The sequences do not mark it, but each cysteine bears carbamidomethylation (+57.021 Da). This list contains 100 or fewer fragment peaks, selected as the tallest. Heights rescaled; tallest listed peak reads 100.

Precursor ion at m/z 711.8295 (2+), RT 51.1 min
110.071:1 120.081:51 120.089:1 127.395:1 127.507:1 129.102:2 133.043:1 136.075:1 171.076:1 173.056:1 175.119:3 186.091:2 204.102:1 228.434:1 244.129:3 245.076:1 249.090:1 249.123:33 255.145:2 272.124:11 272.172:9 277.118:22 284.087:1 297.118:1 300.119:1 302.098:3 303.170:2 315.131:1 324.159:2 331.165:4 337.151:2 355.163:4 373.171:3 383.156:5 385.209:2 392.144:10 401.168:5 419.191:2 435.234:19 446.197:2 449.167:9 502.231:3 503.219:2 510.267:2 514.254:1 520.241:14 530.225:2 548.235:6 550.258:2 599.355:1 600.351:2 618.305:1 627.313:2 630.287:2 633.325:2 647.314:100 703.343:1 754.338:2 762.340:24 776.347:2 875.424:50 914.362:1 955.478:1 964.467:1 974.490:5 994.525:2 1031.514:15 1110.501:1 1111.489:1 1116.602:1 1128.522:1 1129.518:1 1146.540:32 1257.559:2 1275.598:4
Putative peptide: FEDGVLDPDYPR (confident)
Modified residues: none
Calculated monoisotopic mass: 1421.6463 Da
Matched intensity: 84%
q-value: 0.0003
Organism: Rattus norvegicus
Order not shown by the fragments: F1-E2
Explained peaks:
175.119,y1+
272.172,y2+
435.234,y3+
550.258,y4+
647.314,y5+
762.340,y6+
875.424,y7+
974.490,y8+
1031.514,y9+
1146.540,y10+
277.118,b2+
392.144,b3+
449.167,b4+
548.235,b5+
776.347,b7+
255.145,y2-NH3+
630.287,y5-NH3+
1128.522,y10-H2O+
1129.518,y10-NH3+
530.225,b5-H2O+
249.123,a2+
520.241,a5+
173.056,int DG
245.076,int ED
272.124,int DGV
284.087,int EDG-H2O
302.098,int EDG
385.209,int DGVL
401.168,int EDGV
120.081,Imm-F
136.075,Imm-Y

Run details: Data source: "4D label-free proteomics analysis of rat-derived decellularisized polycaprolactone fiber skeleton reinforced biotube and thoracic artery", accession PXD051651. In terms of species, the sample is from Rattus norvegicus. Sample conditions: material: decellularized polycaprolactone fiber reinforced biotube. Proteins were proteolysed with trypsin. Note that the data were acquired on Orbitrap Fusion with HCD fragmentation.